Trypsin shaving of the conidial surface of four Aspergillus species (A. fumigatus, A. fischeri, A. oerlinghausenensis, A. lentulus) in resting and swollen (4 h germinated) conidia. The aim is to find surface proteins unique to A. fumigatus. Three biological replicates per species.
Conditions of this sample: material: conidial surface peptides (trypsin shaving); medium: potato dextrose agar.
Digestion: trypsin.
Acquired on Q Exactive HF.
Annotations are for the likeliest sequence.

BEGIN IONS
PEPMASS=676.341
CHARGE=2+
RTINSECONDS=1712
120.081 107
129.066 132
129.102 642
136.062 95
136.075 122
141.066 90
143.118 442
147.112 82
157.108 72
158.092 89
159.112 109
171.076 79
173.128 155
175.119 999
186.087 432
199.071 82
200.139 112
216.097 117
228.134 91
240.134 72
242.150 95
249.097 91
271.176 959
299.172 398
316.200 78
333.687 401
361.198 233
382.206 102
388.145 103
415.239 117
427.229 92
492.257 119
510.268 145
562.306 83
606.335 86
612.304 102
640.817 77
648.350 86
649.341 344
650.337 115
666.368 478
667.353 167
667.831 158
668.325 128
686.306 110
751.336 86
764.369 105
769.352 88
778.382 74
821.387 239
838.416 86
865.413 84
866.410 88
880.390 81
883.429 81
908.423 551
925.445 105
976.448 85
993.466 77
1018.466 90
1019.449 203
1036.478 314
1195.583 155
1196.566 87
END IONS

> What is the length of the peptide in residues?
The peptide has 13 residues.

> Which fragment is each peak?
120.081 = Imm-F | 129.066 = b2 | 157.108 = y1-H2O | 158.092 = a3 | 175.119 = y1 | 186.087 = b3 | 216.097 = int QS | 228.134 = int GGI | 242.150 = int IQ | 271.176 = a4 | 299.172 = b4 | 388.145 = int QSGD | 415.239 = y3-NH3 | 427.229 = b5 | 492.257 = int SFTR | 562.306 = y4-NH3 | 612.304 = y11²⁺ | 640.817 = y12²⁺ | 648.350 = y5-H2O | 649.341 = y5-NH3 | 666.368 = y5 | 667.831 = p-NH3²⁺ | 686.306 = b8 | 764.369 = y6-NH3 | 821.387 = y7-NH3 | 838.416 = y7 | 908.423 = y8-NH3 | 925.445 = y8 | 1036.478 = y9-NH3

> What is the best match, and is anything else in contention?
AGGIQSGDSFTRR 0.99

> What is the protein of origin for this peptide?
ATPase inhibitor, mitochondrial (ALT_4532, A0AAN5YVP4, Aspergillus lentulus), residues 37 to 49.

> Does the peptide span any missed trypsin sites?
The peptide has 1, after R12.

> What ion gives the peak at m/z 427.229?
The ion b5 accounts for m/z 427.229: the first 5 residues (AGGIQ), charge 1+.

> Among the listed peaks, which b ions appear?
b2, b3, b4, b5 and b8.